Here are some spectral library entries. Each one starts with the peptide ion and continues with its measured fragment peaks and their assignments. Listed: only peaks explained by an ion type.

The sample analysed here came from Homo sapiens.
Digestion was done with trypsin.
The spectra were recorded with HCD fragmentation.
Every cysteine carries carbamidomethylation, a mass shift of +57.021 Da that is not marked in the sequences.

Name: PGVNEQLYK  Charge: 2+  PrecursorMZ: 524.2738
<peaks>
* [101.0709,0.060] (Q immonium)
* [102.0543,0.085] (E immonium)
* [127.0865,0.108] (a2)
* [129.1022,0.373] (y1-H2O)
* [130.0860,0.343] (y1-NH3)
* [136.0754,0.441] (Y immonium)
* [147.1125,0.740] (y1)
* [155.0812,0.671] (b2)
* [226.1562,0.066] (a3)
* [254.1494,0.172] (b3)
* [310.1756,0.402] (y2)
* [368.1917,0.100] (b4)
* [372.1496,0.093] (internal NEQ)
* [423.2592,0.120] (y3)
* [485.2333,0.077] (internal NEQL)
* [497.2360,0.129] (b5)
* [515.2755,0.594] (precursor-H2O(2+))
* [551.3195,0.123] (y4)
* [625.2935,0.252] (b6)
* [680.3611,0.096] (y5)
* [738.3768,0.215] (b7)
* [794.4037,0.355] (y6)
* [893.4714,0.271] (y7)
* [950.4931,1.000] (y8)
</peaks>
Chance of being right: 90%

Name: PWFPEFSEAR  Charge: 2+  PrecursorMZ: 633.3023
<peaks>
* [102.0555,0.029] (E immonium)
* [120.0811,0.190] (F immonium)
* [159.0920,0.096] (W immonium)
* [175.1191,0.075] (y1)
* [199.1086,0.012] (internal PE-CO)
* [217.0813,0.012] (internal SE)
* [227.1030,0.030] (internal PE)
* [246.1563,0.093] (y2)
* [256.1447,0.388] (a2)
* [284.1396,0.810] (b2)
* [306.1615,0.033] (internal WF-CO)
* [334.1547,0.011] (internal WF)
* [374.1723,0.026] (internal FPE)
* [418.2034,0.053] (y7(2+))
* [431.2093,0.144] (b3)
* [462.2279,0.012] (y4)
* [491.7324,0.042] (y8(2+))
* [609.2976,0.092] (y5)
* [738.3414,0.047] (y6)
* [818.3651,0.026] (y7-NH3)
* [835.3946,1.000] (y7)
* [982.4632,0.511] (y8)
* [1168.5352,0.077] (y9)
</peaks>
Chance of being right: 99%

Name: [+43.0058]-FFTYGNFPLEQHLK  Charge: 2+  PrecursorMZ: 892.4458
<peaks>
* [120.0810,0.689] (F immonium)
* [129.1025,0.102] (y1-H2O)
* [130.0867,0.063] (y1-NH3)
* [136.0760,0.277] (Y immonium)
* [147.1128,0.112] (y1)
* [163.0868,0.214] (a1)
* [191.0812,0.396] (b1)
* [260.1962,0.081] (y2)
* [265.1180,0.065] (internal TY)
* [338.1491,0.408] (b2)
* [397.2542,0.121] (y3)
* [421.1865,0.501] (b3-H2O)
* [439.1976,0.237] (b3)
* [584.2518,0.117] (b4-H2O)
* [605.3028,0.091] (internal PLEQH)
* [654.3580,0.227] (y5)
* [673.3424,0.095] (y11(2+))
* [718.3875,0.065] (internal PLEQHL)
* [864.4956,1.000] (y7)
* [1011.5645,0.271] (y8)
* [1125.5986,0.112] (y9)
* [1165.5997,0.089] (y10-NH3)
* [1182.6229,0.623] (y10)
* [1345.6888,0.261] (y11)
* [1446.7343,0.092] (y12)
</peaks>
Chance of being right: 99%